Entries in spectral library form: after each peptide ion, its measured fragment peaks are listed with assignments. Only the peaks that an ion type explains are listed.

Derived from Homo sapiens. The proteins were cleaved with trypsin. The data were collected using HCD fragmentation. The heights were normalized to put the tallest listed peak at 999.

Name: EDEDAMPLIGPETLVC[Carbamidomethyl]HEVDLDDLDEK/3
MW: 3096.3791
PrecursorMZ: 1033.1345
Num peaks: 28
245.077 151 b2
258.144 79 y2-18
276.156 103 y2
316.115 97 internal EDA
360.106 45 internal DED
431.143 54 internal DEDA
471.134 182 b4-18
504.267 124 y4
542.174 165 b5-18
560.183 196 b5
619.296 98 y5
691.225 157 b6
847.407 144 y7
962.438 143 y8
1013.968 88 y17^2
1014.468 143 y17^2 M+1
1042.480 535 y18^2
1099.018 251 y19^2
1155.565 88 y20^2
1195.581 95 y21-17^2
1204.092 999 y21^2
1269.599 82 y22^2
1327.604 154 y11
1487.638 109 y12
1586.700 156 y13
2026.926 89 y17
2083.961 49 y18
2084.982 78 y18 M+1
Conf.: almost certain, 99%

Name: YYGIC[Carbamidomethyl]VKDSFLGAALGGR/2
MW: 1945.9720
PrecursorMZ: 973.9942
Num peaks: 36
120.081 74 Imm-F
133.043 98 Imm-C(cam)
136.076 465 Imm-Y
175.119 189 y1
232.111 76 internal C[Carbamidomethyl]V-28
260.107 93 internal C[Carbamidomethyl]V
289.163 312 y3
299.140 416 a2
327.133 296 b2
331.145 195 internal GIC[Carbamidomethyl]
384.155 999 b3
402.246 92 y4
469.247 316 a4
473.284 232 y5
497.242 92 b4
601.340 490 y7
714.431 278 y8
725.880 451 y14^2
726.378 554 y14^2 M+1
738.332 93 b6-18
756.348 166 b6
782.418 168 y15^2
782.919 206 y15^2 M+1
810.930 519 y16^2
811.433 838 y16^2 M+1
861.495 251 y9
892.457 175 y17^2
892.965 223 y17^2 M+1
948.526 638 y10
965.484 217 precursor-17^2
999.463 191 b8
1063.554 838 y11
1191.647 789 y12
1290.712 357 y13
1450.751 521 y14
1451.744 531 y14 M+1
Conf.: almost certain, 99%

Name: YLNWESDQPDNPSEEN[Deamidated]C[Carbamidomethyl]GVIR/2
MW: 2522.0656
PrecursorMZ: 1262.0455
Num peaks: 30
101.071 47 Imm-Q
102.055 38 Imm-E
136.076 258 Imm-Y
159.092 125 Imm-W
175.119 222 y1
244.092 44 internal DQ
249.159 207 a2
273.135 160 internal NW-28
277.156 219 b2
288.203 44 y2
301.130 263 internal NW
327.130 39 internal PDN
331.122 32 internal SDQ
391.198 332 b3
430.168 150 internal NWE
444.292 107 y4
549.282 90 a4
577.274 112 b4
587.298 35 y5-17
604.322 999 y5
706.318 34 b5
719.352 362 y6
830.378 30 y7-18
848.389 163 y7
959.420 46 y8-18
1161.517 660 y10
1275.571 210 y11
1487.633 576 y13
1598.655 100 y14-17
1817.735 61 y16
Conf.: almost certain, 99%